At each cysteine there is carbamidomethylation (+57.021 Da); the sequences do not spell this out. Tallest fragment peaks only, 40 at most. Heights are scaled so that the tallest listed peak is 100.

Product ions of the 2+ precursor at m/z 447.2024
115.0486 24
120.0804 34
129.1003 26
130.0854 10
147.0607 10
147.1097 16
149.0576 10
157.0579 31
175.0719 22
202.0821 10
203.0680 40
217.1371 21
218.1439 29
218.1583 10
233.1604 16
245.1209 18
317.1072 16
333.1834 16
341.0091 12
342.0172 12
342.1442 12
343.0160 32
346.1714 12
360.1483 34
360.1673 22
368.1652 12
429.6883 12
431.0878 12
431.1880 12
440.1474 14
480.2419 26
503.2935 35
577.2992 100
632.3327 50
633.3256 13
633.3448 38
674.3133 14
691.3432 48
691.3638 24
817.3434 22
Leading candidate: SDNPFDAK
Reliability: 0.95
Modifications: none
Molecular formula: C38H56N10O15
Calculated monoisotopic mass: 892.3927 Da
Intensity explained: 37%
Backbone bonds with an ion: 4 of 7
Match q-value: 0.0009
Order not fixed by the main ion series: S1-D2, D6-K8
Peak annotations:
y3: 333.1834
y4: 480.2419
y5: 577.2992
y6: 691.3432
y6^2+: 346.1714
b2: 203.0680
b3: 317.1072
y1-17: 130.0854
y6-17: 674.3133
a2: 175.0719
Imm-F: 120.0804

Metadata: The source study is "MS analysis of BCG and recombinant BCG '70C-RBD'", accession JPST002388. The sample was digested using trypsin. Instrument | TripleTOF 5600.